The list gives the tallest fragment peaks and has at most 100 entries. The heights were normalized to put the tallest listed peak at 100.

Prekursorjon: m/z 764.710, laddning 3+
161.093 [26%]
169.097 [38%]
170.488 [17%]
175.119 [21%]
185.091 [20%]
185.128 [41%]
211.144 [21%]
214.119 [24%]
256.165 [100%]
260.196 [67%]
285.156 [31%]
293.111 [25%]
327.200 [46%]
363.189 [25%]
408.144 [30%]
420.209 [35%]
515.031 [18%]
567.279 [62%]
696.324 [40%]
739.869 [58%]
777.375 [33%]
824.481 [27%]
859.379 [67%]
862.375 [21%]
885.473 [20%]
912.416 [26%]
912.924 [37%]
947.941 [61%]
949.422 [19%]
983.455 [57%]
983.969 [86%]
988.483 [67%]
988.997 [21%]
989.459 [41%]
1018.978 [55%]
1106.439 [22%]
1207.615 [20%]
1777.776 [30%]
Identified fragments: 214.119 AAA internal, 256.165 b3, 260.196 y2, 327.200 b4, 739.869 y13(2+), 777.375 y7, 912.416 y16(2+), 912.924 y16(2+) isotope, 947.941 y17(2+), 983.455 y18(2+), 989.459 y9, 1018.978 y19(2+)
Sequence: AAIAAATEDLGRYPDSN(-nh3)GFELK
Reliability: unlikely, 35%

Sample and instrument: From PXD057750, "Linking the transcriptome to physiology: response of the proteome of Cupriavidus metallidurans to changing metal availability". Taxon: Cupriavidus metallidurans CH34. Ultrasonication, ultracentrifugation into soluble and membrane fractions, SP3 digestion with trypsin/Lys-C, C18 cleanup; 180 min nanoLC gradient, Orbitrap Exploris 480 with FAIMS, label-free. Experimental condition: medium: Tris-buffered mineral salt medium with sodium gluconate. Proteolysis was carried out with trypsin. How were the spectra acquired? On Orbitrap Exploris 480, using HCD.